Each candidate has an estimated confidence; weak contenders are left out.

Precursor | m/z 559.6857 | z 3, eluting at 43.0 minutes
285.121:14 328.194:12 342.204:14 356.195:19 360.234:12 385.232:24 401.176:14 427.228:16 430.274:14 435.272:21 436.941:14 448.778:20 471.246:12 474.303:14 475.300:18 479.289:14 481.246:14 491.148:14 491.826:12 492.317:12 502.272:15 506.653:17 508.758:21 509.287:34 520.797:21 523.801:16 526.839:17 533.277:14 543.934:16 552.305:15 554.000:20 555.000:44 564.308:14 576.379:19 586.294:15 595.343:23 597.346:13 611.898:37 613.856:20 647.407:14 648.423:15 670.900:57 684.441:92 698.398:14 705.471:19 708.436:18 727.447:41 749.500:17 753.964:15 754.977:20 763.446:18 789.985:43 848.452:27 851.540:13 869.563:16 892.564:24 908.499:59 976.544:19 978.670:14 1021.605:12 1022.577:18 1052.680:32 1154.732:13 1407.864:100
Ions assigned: y9^2+ at 526.84 | prec-NH3^3+ at 554.00 | y10^2+ at 576.38 | y11^2+ at 611.90 | y12^2+ at 647.41 | y14^2+ at 753.96 | y7-NH3 at 851.54 | y9 at 1052.68 | y13 at 1407.86
Suggested sequence: VAVNAAVALERPLLIK, 90%
Modifications: none
Molecular formula: C77H137N21O20
Monoisotopic mass: 1676.0349 Da
Error: +0.2 ppm
Matched intensity: 19%
Backbone bonds with an ion: 6 of 15
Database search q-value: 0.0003
Protein's organism: Caulobacter vibrioides
Order not fixed by the main ion series: V1-A2, A8-K16

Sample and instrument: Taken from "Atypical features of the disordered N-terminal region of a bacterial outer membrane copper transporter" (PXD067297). The analysed material came from Caulobacter vibrioides NA1000. Experimental condition: strain: NA1000; medium: PYE. The digestion used trypsin. Analysis was carried out on timsTOF Pro.